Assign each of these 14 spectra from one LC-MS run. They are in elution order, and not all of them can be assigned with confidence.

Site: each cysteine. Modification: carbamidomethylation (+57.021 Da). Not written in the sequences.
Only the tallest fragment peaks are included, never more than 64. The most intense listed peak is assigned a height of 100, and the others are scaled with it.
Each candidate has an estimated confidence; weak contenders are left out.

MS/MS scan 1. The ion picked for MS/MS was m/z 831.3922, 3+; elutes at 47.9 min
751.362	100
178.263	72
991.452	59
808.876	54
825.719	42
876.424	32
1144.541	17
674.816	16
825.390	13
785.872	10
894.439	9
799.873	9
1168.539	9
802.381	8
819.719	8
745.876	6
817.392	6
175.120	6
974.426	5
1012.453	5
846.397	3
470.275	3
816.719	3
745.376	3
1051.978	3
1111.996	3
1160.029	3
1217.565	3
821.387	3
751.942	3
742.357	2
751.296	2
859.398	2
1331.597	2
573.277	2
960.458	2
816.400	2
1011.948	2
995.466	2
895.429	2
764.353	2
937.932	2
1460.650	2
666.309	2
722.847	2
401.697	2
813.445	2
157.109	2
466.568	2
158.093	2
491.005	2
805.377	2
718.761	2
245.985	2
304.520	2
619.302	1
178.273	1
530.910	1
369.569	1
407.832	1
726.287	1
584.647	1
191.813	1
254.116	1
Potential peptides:
1) RLAEFSGDN(+0.98)GGSRPSSAPSGGGGGGTR [0.90]
Formula: C99H158N36O40; Cleavages seen: 12 of 26; Residues the ladder does not order: A3-E4, F5-D8, G11-R13, P14-S15, S16-A17, P18-S19, G24-T26
Interpreted peaks:
| m/z | ion |
|---|---|
| 157.109 | y1-18 |
| 158.093 | y1-17 |
| 175.120 | y1 |
| 401.697 | y10^2+ |
| 470.275 | b4 |
| 666.309 | b13-17^2+ |
| 674.816 | b13^2+ |
| 722.847 | y17^2+ |
| 742.357 | y18-18^2+ |
| 751.362 | y18^2+ |
| 799.873 | y19-18^2+ |
| 802.381 | y10 |
| 808.876 | y19^2+ |
| 825.390 | precursor-18^3+ |
| 825.719 | precursor-17^3+ |
| 859.398 | b8-17 |
| 876.424 | b8 |
| 937.932 | b19^2+ |
| 960.458 | y12 |
| 974.426 | b9-17 |
| 991.452 | b9 |
| 1011.948 | y23^2+ |
| 1012.453 | y23^2+ isotope |
| 1051.978 | b23^2+ |
| 1111.996 | y25^2+ |
| 1144.541 | y14 |
| 1160.029 | y26-17^2+ |
| 1168.539 | y26^2+ |
| 1331.597 | b13-17 |

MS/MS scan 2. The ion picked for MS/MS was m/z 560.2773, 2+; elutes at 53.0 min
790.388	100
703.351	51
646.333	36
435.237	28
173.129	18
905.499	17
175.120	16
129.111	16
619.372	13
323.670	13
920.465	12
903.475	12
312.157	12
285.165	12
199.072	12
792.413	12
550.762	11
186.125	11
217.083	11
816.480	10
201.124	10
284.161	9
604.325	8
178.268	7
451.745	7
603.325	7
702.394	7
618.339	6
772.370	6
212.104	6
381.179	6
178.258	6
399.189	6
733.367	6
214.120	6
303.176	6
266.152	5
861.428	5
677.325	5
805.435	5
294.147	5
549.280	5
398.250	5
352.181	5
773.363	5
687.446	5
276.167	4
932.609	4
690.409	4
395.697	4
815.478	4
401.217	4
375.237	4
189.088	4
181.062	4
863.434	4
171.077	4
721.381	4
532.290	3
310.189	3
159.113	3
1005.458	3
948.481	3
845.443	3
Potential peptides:
1) ESISGPNPYR [0.99]
Formula: C48H74N14O17; Cleavages seen: 7 of 9; Peptide ends: one end was not made by the enzyme; Residues the ladder does not order: E1-S2, P8-Y9
Interpreted peaks:
| m/z | ion |
|---|---|
| 173.129 | int. SI-28 |
| 175.120 | y1 |
| 189.088 | a2 |
| 199.072 | b2-18 |
| 201.124 | int. SI |
| 212.104 | int. PN |
| 217.083 | b2 |
| 312.157 | b3-18 |
| 323.670 | y5^2+ |
| 352.181 | y6^2+ |
| 395.697 | y7^2+ |
| 399.189 | b4-18 |
| 435.237 | y3 |
| 549.280 | y4 |
| 646.333 | y5 |
| 703.351 | y6 |
| 772.370 | y7-18 |
| 773.363 | y7-17 |
| 790.388 | y7 |
| 903.475 | y8 |

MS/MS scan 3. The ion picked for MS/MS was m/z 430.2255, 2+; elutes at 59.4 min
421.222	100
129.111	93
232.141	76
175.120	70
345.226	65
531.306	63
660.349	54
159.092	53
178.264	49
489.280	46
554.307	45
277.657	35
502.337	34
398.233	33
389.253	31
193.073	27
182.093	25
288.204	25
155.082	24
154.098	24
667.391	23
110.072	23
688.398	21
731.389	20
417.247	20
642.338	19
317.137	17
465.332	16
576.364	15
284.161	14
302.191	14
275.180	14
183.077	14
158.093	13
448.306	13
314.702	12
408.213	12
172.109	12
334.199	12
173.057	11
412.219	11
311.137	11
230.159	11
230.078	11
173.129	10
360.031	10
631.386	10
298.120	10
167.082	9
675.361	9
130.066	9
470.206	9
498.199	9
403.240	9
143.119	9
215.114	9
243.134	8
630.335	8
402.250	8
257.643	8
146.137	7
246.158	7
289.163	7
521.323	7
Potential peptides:
1) QAQ(+0.98)WLGR [0.99]
Formula: C38H58N12O11; Cleavages seen: 6 of 6; Residues the ladder does not order: none
Interpreted peaks:
| m/z | ion |
|---|---|
| 158.093 | y1-17 |
| 159.092 | imm W |
| 172.109 | a2 |
| 175.120 | y1 |
| 182.093 | b2-18 |
| 183.077 | b2-17 |
| 215.114 | y2-17 |
| 232.141 | y2 |
| 257.643 | y4-17^2+ |
| 311.137 | b3-18 |
| 345.226 | y3 |
| 421.222 | precursor-18^2+ |
| 498.199 | b4-17 |
| 531.306 | y4 |
| 660.349 | y5 |
| 731.389 | y6 |

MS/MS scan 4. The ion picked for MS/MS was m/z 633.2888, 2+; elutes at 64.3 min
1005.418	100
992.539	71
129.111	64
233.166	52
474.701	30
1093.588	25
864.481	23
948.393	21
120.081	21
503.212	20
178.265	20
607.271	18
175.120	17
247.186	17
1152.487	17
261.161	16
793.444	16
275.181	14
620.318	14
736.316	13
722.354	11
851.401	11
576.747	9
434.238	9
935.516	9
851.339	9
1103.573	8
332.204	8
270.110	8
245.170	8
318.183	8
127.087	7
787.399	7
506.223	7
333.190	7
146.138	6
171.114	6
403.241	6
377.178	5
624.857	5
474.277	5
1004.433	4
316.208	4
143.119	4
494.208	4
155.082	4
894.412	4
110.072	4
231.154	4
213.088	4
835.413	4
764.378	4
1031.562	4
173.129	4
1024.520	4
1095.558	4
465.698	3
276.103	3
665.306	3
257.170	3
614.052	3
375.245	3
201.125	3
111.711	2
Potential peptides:
1) IFGPDETESN(+0.98)R [0.98]
Formula: C53H80N14O22; Cleavages seen: 9 of 10; Residues the ladder does not order: S9-N10
Interpreted peaks:
| m/z | ion |
|---|---|
| 120.081 | imm F |
| 127.087 | int. GP-28 |
| 155.082 | int. GP |
| 175.120 | y1 |
| 213.088 | int. PD |
| 233.166 | a2 |
| 261.161 | b2 |
| 270.110 | int. GPD |
| 318.183 | b3 |
| 377.178 | y3 |
| 465.698 | y8-18^2+ |
| 474.701 | y8^2+ |
| 494.208 | y9-18^2+ |
| 503.212 | y9^2+ |
| 506.223 | y4 |
| 576.747 | y10^2+ |
| 607.271 | y5 |
| 736.316 | y6 |
| 851.339 | y7 |
| 948.393 | y8 |
| 1005.418 | y9 |
| 1152.487 | y10 |

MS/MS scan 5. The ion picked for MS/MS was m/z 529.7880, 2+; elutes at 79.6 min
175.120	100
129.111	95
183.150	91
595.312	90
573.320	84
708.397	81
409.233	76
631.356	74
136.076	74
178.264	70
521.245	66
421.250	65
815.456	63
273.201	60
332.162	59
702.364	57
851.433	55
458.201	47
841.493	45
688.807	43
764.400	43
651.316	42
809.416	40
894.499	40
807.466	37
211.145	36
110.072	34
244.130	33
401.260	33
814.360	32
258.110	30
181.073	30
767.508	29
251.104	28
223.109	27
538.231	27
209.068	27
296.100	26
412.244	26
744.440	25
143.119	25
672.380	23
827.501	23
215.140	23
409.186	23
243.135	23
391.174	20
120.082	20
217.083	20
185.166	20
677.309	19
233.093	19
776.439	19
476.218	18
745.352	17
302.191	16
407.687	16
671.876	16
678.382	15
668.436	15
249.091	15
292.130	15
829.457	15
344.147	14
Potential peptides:
1) YSVIWPHR via the M+1 peak [0.99]
Formula: C51H72N14O11; Cleavages seen: 6 of 7; Residues the ladder does not order: P6-H7
Interpreted peaks:
| m/z | ion |
|---|---|
| 110.072 | imm H |
| 136.076 | imm Y |
| 175.120 | y1 |
| 223.109 | a2 |
| 233.093 | b2-18 |
| 251.104 | b2 |
| 332.162 | b3-18 |
| 409.233 | y3 |
| 595.312 | y4 |
| 708.397 | y5 |
| 807.466 | y6 |
| 894.499 | y7 |

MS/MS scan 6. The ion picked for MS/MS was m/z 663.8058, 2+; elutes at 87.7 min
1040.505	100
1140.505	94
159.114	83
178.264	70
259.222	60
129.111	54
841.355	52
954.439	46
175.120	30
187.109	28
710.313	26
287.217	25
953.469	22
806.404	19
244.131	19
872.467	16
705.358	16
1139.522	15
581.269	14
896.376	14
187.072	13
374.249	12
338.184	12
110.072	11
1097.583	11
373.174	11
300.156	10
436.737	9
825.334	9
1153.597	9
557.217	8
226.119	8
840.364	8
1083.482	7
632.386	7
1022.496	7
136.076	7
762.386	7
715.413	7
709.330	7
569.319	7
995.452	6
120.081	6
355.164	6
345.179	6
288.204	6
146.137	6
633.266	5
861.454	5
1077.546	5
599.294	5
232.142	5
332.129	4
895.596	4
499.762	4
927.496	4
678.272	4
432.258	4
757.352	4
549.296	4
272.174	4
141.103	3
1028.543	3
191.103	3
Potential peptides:
1) SVGELMENQ(+0.98)YR [0.50]
2) SVGELMEN(+0.98)QYR [0.45]
The peaks do not settle the modification site.
Interpreted peaks for the first candidate:
| m/z | ion |
|---|---|
| 136.076 | imm Y |
| 159.114 | a2 |
| 175.120 | y1 |
| 187.072 | int. GE |
| 187.109 | b2 |
| 226.119 | b3-18 |
| 244.131 | b3 |
| 300.156 | int. GEL |
| 338.184 | y2 |
| 345.179 | a4 |
| 355.164 | b4-18 |
| 373.174 | b4 |
| 581.269 | y4 |
| 599.294 | b6-18 |
| 710.313 | y5 |
| 841.355 | y6 |
| 954.439 | y7 |
| 1083.482 | y8 |
| 1140.505 | y9 |

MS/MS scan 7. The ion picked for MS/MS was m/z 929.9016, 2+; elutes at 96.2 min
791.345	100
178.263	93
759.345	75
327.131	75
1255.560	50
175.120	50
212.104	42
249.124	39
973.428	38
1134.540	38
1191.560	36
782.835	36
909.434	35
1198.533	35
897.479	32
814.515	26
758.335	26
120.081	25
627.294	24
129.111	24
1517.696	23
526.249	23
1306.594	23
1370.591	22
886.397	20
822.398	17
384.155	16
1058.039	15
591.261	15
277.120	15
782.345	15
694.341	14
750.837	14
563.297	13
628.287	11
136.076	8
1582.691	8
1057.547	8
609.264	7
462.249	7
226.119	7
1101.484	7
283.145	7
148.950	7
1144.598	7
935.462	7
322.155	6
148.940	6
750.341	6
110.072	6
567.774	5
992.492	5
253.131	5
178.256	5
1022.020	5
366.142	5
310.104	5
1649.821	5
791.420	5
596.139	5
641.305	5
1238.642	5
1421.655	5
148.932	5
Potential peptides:
1) FEPNDGPQSQMTGFM(+15.99)R via the M+1 peak [0.99]
Formula: C78H116N22O27S2; Cleavages seen: 12 of 15; Residues the ladder does not order: F1-E2, P3-N4, G13-F14
Interpreted peaks:
| m/z | ion |
|---|---|
| 120.081 | imm F |
| 175.120 | y1 |
| 212.104 | int. PN |
| 226.119 | int. PQ |
| 249.124 | a2 |
| 277.120 | b2 |
| 322.155 | y2 |
| 327.131 | int. PND |
| 384.155 | int. PNDG |
| 462.249 | y4-64 |
| 526.249 | y4 |
| 563.297 | y5-64 |
| 591.261 | y10-17^2+ |
| 609.264 | int. PNDGPQ |
| 627.294 | y5 |
| 628.287 | y11^2+ |
| 694.341 | y6-64 |
| 758.335 | y6 |
| 759.345 | y14-64^2+ |
| 782.345 | y14-18^2+ |
| 782.835 | y14-17^2+ |
| 791.345 | y14^2+ |
| 822.398 | y7-64 |
| 886.397 | y7 |
| 909.434 | y8-64 |
| 973.428 | y8 |
| 1101.484 | y9 |
| 1134.540 | y10-64 |
| 1191.560 | y11-64 |
| 1198.533 | y10 |
| 1255.560 | y11 |
| 1306.594 | y12-64 |
| 1370.591 | y12 |

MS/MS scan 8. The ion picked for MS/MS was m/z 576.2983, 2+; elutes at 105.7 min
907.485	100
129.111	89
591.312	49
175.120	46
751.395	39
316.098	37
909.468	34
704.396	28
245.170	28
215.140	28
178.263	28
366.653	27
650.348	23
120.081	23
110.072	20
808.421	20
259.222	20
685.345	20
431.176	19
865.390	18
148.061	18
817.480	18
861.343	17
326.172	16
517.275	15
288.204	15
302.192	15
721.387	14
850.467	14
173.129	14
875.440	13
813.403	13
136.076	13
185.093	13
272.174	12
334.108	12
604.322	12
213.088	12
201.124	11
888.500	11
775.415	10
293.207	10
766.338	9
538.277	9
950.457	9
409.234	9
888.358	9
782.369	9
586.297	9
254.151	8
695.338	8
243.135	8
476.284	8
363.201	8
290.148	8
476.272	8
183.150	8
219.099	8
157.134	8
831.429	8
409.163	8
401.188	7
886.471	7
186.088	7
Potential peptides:
1) EGM(+15.99)LIDITSR via the M+1 peak [0.99]
Formula: C47H83N13O18S; Cleavages seen: 6 of 9; Residues the ladder does not order: E1-M3, T8-S9
Interpreted peaks:
| m/z | ion |
|---|---|
| 175.120 | y1 |
| 316.098 | b3-18 |
| 334.108 | b3 |
| 363.201 | y3 |
| 476.284 | y4 |
| 591.312 | y5 |
| 704.396 | y6 |
| 817.480 | y7 |

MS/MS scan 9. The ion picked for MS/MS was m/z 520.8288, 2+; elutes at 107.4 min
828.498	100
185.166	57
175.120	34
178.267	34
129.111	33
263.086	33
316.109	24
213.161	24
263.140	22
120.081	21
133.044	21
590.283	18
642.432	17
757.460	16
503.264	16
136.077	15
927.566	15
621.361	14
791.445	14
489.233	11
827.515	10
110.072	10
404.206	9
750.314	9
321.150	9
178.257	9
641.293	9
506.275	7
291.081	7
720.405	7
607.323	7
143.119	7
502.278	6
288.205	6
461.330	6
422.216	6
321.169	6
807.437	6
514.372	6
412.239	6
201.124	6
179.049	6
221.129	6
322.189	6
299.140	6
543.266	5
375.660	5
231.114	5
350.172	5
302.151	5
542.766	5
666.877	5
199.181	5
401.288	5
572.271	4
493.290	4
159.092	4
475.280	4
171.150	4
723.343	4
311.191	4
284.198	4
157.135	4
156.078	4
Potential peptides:
1) IVAN(+0.98)QLIIR [0.98]
Formula: C47H85N13O13; Cleavages seen: 8 of 8; Residues the ladder does not order: none
Interpreted peaks:
| m/z | ion |
|---|---|
| 175.120 | y1 |
| 185.166 | a2 |
| 213.161 | b2 |
| 284.198 | b3 |
| 288.205 | y2 |
| 401.288 | y3 |
| 514.372 | y4 |
| 642.432 | y5 |
| 757.460 | y6 |
| 828.498 | y7 |
| 927.566 | y8 |

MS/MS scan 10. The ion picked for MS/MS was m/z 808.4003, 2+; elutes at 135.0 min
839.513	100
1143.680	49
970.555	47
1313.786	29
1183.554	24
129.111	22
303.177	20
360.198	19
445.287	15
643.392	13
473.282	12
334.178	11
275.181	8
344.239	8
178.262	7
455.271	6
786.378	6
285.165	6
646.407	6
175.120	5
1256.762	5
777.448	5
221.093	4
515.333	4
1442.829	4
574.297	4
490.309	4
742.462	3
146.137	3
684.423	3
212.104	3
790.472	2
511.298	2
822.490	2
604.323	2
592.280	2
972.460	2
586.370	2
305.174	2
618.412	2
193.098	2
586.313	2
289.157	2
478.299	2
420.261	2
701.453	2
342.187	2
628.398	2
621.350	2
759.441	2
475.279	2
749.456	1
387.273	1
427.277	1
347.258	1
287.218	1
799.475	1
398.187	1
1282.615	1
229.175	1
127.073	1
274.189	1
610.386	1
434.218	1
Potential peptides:
1) GYIVPNWPN(+0.98)GVDQR [0.98]
Formula: C73H106N20O22; Cleavages seen: 8 of 13; Residues the ladder does not order: G1-Y2, P5-N6, P8-N9, G10-D12
Interpreted peaks:
| m/z | ion |
|---|---|
| 175.120 | y1 |
| 193.098 | a2 |
| 221.093 | b2 |
| 303.177 | y2 |
| 334.178 | b3 |
| 574.297 | y5 |
| 592.280 | y10^2+ |
| 786.378 | y7 |
| 972.460 | y8 |
| 1183.554 | y10 |
| 1282.615 | y11 |

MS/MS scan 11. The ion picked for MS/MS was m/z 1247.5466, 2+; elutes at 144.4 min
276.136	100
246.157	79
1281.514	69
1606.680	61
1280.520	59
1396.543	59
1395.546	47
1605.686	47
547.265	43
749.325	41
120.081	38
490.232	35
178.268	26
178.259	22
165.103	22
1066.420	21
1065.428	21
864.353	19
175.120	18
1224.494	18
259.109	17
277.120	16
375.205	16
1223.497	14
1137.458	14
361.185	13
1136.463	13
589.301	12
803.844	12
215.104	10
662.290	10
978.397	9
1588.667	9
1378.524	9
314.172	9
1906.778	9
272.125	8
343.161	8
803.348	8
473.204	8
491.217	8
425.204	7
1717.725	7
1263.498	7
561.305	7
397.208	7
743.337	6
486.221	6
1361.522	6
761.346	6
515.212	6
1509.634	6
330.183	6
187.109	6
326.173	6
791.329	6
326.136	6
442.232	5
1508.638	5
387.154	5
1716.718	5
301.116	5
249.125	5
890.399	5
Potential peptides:
1) FQVDVGDQPLN(+0.98)GSASNDSDWDAR [0.90]
Formula: C104H152N30O42; Cleavages seen: 20 of 22; Residues the ladder does not order: F1-Q2, G6-D7
Interpreted peaks:
| m/z | ion |
|---|---|
| 120.081 | imm F |
| 175.120 | y1 |
| 187.109 | int. VD-28 |
| 215.104 | int. VD |
| 246.157 | y2 |
| 259.109 | b2-17 |
| 272.125 | int. DVG |
| 276.136 | b2 |
| 301.116 | int. GDQ |
| 314.172 | int. VDV |
| 326.173 | int. PLN(+0.98) |
| 343.161 | int. QVD |
| 361.185 | y3 |
| 375.205 | b3 |
| 387.154 | int. DVGD |
| 442.232 | int. QVDV |
| 473.204 | b4-17 |
| 490.232 | b4 |
| 547.265 | y4 |
| 561.305 | a5 |
| 589.301 | b5 |
| 662.290 | y5 |
| 743.337 | b7-18 |
| 749.325 | y6 |
| 761.346 | b7 |
| 803.348 | y15^2+ |
| 803.844 | y15^2+ isotope |
| 864.353 | y7 |
| 978.397 | y8 |
| 1065.428 | y9 |
| 1136.463 | y10 |
| 1137.458 | y10 isotope |
| 1223.497 | y11 |
| 1224.494 | y11 isotope |
| 1263.498 | y12-17 |
| 1280.520 | y12 |
| 1281.514 | y12 isotope |
| 1378.524 | y13-17 |
| 1395.546 | y13 |
| 1396.543 | y13 isotope |
| 1508.638 | y14 |
| 1509.634 | y14 isotope |
| 1588.667 | y15-17 |
| 1605.686 | y15 |
| 1606.680 | y15 isotope |
| 1716.718 | y16-17 |
| 1717.725 | y16-17 isotope |

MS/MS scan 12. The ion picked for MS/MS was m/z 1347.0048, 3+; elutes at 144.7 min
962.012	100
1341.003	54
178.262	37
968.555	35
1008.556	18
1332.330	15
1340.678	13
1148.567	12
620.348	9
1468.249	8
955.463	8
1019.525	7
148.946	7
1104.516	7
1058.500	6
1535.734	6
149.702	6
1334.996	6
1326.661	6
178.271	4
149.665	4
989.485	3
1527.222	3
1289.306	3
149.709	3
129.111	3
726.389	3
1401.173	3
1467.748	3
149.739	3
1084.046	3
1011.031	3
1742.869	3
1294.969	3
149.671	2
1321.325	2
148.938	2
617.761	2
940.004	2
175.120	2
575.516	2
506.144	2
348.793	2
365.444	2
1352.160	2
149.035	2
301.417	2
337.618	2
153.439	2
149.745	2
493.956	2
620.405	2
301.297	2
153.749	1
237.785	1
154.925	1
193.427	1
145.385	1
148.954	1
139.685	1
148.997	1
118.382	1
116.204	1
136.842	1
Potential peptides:
1) RRPESFSEDIVLTPDEEDPFINPDRDPSAVAVATPR via the M+1 peak [0.90]
Formula: C175H273N49O61; Cleavages seen: 10 of 35; Residues the ladder does not order: R1-E8, I10-D15, P19-N22, P23-D24, R25-D26, P27-P35
Interpreted peaks:
| m/z | ion |
|---|---|
| 175.120 | y1 |
| 620.348 | y12^2+ |
| 726.389 | y14^2+ |
| 962.012 | y18^2+ |
| 968.555 | y10 |
| 989.485 | b8 |
| 1019.525 | y19^2+ |
| 1058.500 | b18^2+ |
| 1084.046 | y20^2+ |
| 1104.516 | b9 |
| 1148.567 | y21^2+ |
| 1340.678 | precursor-18^3+ |
| 1341.003 | precursor-17^3+ |
| 1467.748 | y27^2+ |
| 1468.249 | y27^2+ isotope |
| 1527.222 | b26-17^2+ |
| 1535.734 | b26^2+ |
| 1742.869 | b15 |

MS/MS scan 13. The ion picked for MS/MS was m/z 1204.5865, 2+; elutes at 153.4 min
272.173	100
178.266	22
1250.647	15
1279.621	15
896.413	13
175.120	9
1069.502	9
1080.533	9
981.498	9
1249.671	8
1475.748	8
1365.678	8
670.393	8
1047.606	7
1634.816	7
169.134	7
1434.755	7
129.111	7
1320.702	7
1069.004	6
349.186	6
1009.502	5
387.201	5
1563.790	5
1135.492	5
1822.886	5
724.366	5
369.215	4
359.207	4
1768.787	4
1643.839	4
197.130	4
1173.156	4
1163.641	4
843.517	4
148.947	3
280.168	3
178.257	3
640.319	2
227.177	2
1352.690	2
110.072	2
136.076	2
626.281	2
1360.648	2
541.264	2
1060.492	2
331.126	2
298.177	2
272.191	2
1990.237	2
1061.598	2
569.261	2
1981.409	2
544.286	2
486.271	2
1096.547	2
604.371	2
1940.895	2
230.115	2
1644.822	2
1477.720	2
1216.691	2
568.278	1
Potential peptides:
1) TGIPVTACNEN(+0.98)GIAIGDEFVSSR [0.90]
Formula: C101H162N28O38S; Cleavages seen: 12 of 22; Residues the ladder does not order: T1-I3, T6-A7, C8-E10, G12-I13, G16-D17, E18-V20
Interpreted peaks:
| m/z | ion |
|---|---|
| 175.120 | y1 |
| 280.168 | int. PVT-18 |
| 298.177 | int. PVT |
| 349.186 | y3 |
| 369.215 | b4 |
| 724.366 | y6 |
| 896.413 | y8 |
| 1009.502 | y9 |
| 1060.492 | y20-17^2+ |
| 1069.004 | y20^2+ |
| 1069.502 | y20^2+ isotope |
| 1080.533 | y10 |
| 1250.647 | y12 |
| 1365.678 | y13 |
| 1768.787 | y16 |
| 1940.895 | y18 |

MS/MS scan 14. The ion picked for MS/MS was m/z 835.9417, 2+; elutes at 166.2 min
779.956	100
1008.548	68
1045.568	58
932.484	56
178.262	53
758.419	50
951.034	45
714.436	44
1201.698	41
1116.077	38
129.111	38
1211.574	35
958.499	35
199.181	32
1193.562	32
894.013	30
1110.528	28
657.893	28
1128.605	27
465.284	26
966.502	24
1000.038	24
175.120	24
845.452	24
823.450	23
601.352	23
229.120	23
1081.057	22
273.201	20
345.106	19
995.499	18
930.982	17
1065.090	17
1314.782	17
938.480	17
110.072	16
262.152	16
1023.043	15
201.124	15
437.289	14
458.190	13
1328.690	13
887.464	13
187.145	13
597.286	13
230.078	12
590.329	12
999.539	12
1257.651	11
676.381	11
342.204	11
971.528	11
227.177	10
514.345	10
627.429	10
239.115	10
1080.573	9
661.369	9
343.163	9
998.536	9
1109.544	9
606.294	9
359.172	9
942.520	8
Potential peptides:
1) DIIAEGIAENADLLGR via the M+1 peak [0.85]
Formula: C71H120N20O26; Cleavages seen: 8 of 15; Residues the ladder does not order: D1-I2, G6-I7, N10-G15
Interpreted peaks:
| m/z | ion |
|---|---|
| 175.120 | y1 |
| 201.124 | a2 |
| 229.120 | b2 |
| 342.204 | b3 |
| 758.419 | y7 |
| 887.464 | y8 |
| 958.499 | y9 |
| 1128.605 | y11 |
| 1257.651 | y12 |
| 1328.690 | y13 |

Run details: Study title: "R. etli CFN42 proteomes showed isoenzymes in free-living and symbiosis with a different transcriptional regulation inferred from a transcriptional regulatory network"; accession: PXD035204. Species sampled: Rhizobium etli CFN 42. Cells lysed in urea/CHAPS, reduced, alkylated with IAA, ethanol-precipitated, lysines chemically acetylated, trypsin-digested, SDC removed; nano-LC-MS/MS on Orbitrap, MaxQuant label-free identification. The sample: strain: CFN42; material: bacteroids from root nodules; setting: symbiosis with Phaseolus vulgaris; time: 18 days post-inoculation. The protein sample was treated with trypsin for digestion. MS instrument: LTQ | fragmentation: HCD.